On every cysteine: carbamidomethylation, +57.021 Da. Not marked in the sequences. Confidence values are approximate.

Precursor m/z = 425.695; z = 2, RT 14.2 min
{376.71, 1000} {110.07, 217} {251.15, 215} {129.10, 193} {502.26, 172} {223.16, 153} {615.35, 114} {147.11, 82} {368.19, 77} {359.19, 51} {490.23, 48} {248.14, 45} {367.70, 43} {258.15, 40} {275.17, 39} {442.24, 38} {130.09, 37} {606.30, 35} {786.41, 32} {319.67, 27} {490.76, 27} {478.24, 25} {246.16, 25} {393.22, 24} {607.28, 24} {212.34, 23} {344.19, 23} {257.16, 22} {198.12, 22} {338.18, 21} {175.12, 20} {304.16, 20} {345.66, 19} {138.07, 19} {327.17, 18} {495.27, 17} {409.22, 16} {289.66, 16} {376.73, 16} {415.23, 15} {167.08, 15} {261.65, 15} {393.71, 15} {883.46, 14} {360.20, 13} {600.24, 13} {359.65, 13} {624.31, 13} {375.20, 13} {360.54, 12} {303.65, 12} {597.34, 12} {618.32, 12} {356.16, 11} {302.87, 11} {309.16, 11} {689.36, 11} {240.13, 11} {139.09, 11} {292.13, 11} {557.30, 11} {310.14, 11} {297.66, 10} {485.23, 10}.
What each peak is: 147.11 y_1, 275.17 y_2, 600.24 y_5, 251.15 b_2, 338.18 b_3, 409.22 b_4, 129.10 y_1-H2O, 130.09 y_1-NH3, 257.16 y_2-H2O, 258.15 y_2-NH3, 344.19 y_3-H3PO4, 415.23 y_4-H3PO4, 502.26 y_5-H3PO4, 615.35 y_6-H3PO4, 478.24 b_5-H3PO4, 606.30 b_6-H3PO4, 303.65 b_6-H3PO4 2+, 223.16 a_2, 376.71 precursor-H3PO4 2+, 110.07 H immonium
Top candidate: HLSAS[Phospho]QK
Match probability: 99%
Modifications: phosphorylation on S5; Formula: C32H56N11O14P; Theoretical neutral mass: 849.3746 Da; Explained intensity: 73%; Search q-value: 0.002; From protein: Cytochrome c oxidase subunit 4 isoform 1, mitochondrial (COX4I1, P13073); Residues: 54-60; Species: Homo sapiens

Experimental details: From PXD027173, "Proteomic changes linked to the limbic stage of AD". The sample comes from Homo sapiens. Conditions of this sample: material: brain tissue, entorhinal cortex; clinical group: Alzheimer's disease (Braak stage III-IV); extract: Fe(III)-IMAC phosphopeptide enrichment. The digesting enzyme was trypsin. The instrument in this experiment was Q Exactive HF; ions were fragmented by HCD.